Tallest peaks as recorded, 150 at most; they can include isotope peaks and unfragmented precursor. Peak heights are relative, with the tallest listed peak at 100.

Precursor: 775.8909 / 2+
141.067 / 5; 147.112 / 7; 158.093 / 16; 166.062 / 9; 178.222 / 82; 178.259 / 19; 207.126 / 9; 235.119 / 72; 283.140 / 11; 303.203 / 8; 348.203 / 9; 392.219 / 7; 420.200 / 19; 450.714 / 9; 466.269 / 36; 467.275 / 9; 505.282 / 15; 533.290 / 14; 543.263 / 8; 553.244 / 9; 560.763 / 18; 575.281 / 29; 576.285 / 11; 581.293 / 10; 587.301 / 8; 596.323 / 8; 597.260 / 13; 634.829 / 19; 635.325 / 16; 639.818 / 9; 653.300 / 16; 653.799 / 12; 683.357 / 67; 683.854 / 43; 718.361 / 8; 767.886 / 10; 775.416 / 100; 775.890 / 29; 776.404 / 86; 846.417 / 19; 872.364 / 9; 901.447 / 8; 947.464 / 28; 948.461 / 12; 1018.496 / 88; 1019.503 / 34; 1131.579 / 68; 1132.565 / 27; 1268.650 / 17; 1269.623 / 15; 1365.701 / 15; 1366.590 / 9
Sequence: NAPHLATAGHDYGVK, probability 0.99
Calculated monoisotopic mass: 1549.7637 Da
Intensity explained: 59%
Cleavages seen: 12 of 14
Residues whose order the peaks leave open: N1-A2, A8-G9
Fragment matches:
147.112  y1
158.093  a2
207.126  int(PH-28)
235.119  int(PH)
283.140  b3
303.203  y3
348.203  int(PHL)
420.200  b4
466.269  y4
467.275  y4 isotope
533.290  b5
543.263  b11^2
581.293  y5
587.301  b6-17
634.829  y12^2
635.325  y12^2 isotope
653.300  b13^2
653.799  b13^2 isotope
683.357  y13^2
683.854  y13^2 isotope
718.361  y6
775.890  precursor^2
846.417  y8
947.464  y9
948.461  y9 isotope
1018.496  y10
1019.503  y10 isotope
1131.579  y11
1268.650  y12
1365.701  y13

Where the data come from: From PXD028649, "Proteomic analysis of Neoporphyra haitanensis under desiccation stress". The sample was prepared from Pyropia haitanensis. The sample: material: thalli; treatment: hydrated (control). Protease used: trypsin. Acquired on Orbitrap Fusion Lumos with HCD.